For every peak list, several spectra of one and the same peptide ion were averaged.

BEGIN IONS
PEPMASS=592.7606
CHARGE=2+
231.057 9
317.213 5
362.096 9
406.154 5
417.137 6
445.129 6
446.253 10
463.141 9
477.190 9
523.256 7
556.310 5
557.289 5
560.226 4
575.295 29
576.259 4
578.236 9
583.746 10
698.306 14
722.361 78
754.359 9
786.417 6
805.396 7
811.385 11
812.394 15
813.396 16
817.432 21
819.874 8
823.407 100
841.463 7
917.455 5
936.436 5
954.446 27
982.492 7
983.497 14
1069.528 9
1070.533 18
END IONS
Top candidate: DDMTFEEAVK
Assignment confidence: high
Also possible: -
Chemical formula: C50H77N11O20S | Theoretical neutral mass: 1183.5067 Da | Bond coverage: 6 of 9 | Order not fixed by the main ion series: A8-K10
Fragment matches: b2+ (231.06) | y3+ (317.21) | b3+ (362.10) | int. FEE (406.15) | b4-H2O+ (445.13) | y4+ (446.25) | b4+ (463.14) | int. FEEA (477.19) | y5-H2O+ (557.29) | y5+ (575.30) | parent-H2O++ (583.75) | y6+ (722.36) | y7-H2O+ (805.40) | y7+ (823.41) | y8-H2O+ (936.44) | y8+ (954.45)

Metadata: The material is from Zea mays. These are CID spectra.